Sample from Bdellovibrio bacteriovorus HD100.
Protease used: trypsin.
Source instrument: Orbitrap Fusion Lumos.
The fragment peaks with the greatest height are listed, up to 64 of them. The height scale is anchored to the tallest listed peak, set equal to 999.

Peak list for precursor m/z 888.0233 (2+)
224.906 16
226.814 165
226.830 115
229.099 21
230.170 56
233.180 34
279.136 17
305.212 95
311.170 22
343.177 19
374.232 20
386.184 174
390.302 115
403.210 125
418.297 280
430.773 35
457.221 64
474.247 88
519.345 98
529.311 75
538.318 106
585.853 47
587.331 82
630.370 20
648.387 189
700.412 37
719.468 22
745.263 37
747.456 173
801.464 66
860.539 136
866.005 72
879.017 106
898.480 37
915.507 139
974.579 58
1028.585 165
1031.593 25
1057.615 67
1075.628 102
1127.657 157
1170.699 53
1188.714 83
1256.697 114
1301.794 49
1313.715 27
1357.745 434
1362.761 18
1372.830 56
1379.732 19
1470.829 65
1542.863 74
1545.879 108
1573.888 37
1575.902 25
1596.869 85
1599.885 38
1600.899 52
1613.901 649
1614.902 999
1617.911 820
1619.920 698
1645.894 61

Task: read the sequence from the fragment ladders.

The precursor at m/z 888.0233, charge 2+, has a neutral mass of 1774.032 Da.

For the y series, read from the C-terminus and start from water plus a proton (19.018):
y? 403.210: +384.192 = a gap, left open
y? 474.247: +71.037 = A
y? 587.331: +113.084 = L/I
y? 700.412: +113.081 = L/I
y? 801.464: +101.052 = T
y? 915.507: +114.043 = N
y? 1028.585: +113.078 = L/I
y? 1127.657: +99.072 = V
y? 1256.697: +129.040 = E
y? 1357.745: +101.048 = T
Mass difference, last y ion to MH+: 417.29 = L/I with the terminal +304.21

Starting from a proton (1.007), the b series reads from the N-terminus:
b1 418.297: +417.290 = L/I with the terminal +304.21
b2 519.345: +101.048 = T
b3 648.387: +129.042 = E
b4 747.456: +99.069 = V
b5 860.539: +113.083 = L/I
b6 974.579: +114.040 = N
b7 1075.628: +101.049 = T
b8 1188.714: +113.086 = L/I
b9 1301.794: +113.080 = L/I
b10 1372.830: +71.036 = A
Remaining mass between the last b ion and MH+ - H2O: 384.20 = a gap, left open

That gives [TMTpro]-LTEVLNTLLA[384.192]; these steps do not settle the rest. L = Leu or Ile.

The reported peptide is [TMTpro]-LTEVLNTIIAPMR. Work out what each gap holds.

The gap of 384.192 is PMR, calculated 384.194.
Total: 1774.035 Da calculated, 1774.032 Da from the precursor.

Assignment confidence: 0.99
Fragment ions: 229.099 -> PM internal, 305.212 -> cleaved tag, 386.184 -> y3-NH3, 390.302 -> a1, 403.210 -> y3, 418.297 -> b1, 457.221 -> y4-NH3, 474.247 -> y4, 519.345 -> b2, 587.331 -> y5, 630.370 -> b3-H2O, 648.387 -> b3, 700.412 -> y6, 747.456 -> b4, 801.464 -> y7, 860.539 -> b5, 879.017 -> prec-H2O++, 898.480 -> y8-NH3, 915.507 -> y8, 974.579 -> b6, 1028.585 -> y9, 1057.615 -> b7-H2O, 1075.628 -> b7, 1127.657 -> y10, 1170.699 -> b8-H2O, 1188.714 -> b8, 1256.697 -> y11, 1301.794 -> b9, 1357.745 -> y12, 1372.830 -> b10